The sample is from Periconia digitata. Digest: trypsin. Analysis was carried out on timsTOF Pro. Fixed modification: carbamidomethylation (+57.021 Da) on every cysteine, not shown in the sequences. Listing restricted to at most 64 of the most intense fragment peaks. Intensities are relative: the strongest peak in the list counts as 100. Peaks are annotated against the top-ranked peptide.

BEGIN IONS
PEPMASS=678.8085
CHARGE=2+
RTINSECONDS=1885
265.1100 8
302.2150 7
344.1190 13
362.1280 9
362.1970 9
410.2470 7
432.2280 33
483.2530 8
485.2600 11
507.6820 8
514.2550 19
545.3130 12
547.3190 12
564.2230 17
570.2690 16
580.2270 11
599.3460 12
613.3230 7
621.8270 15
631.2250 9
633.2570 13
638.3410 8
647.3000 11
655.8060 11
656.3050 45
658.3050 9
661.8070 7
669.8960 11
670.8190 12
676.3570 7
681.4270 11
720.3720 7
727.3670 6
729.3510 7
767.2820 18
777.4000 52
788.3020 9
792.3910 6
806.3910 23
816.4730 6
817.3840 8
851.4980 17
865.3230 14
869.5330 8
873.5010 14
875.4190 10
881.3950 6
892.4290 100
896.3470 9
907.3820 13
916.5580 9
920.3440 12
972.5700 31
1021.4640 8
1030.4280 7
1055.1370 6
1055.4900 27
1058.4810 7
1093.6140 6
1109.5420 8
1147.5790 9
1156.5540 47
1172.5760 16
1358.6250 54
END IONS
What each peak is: 432.2280 [y3], 545.3130 [y4], 570.2690 [y9-NH3++], 580.2270 [b5], 676.3570 [y5], 777.4000 [y6], 875.4190 [y7-NH3], 892.4290 [y7], 907.3820 [b8-H2O], 1055.4900 [y8], 1156.5540 [y9]
Rank 1: AETYDTMLAWR
Conf.: firm, 99%
Modified residues: none
Elemental formula: C60H89N15O19S
Monoisotopic mass: 1355.6180 Da
Bond coverage: 7 of 10
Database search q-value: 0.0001
Source protein: PH domain-containing protein (PDIGIT_LOCUS12013, A0A9W4UPQ9)
Residues: 512-522
Organism: Periconia digitata
Residues the ladder does not order: A1-E2, A9-R11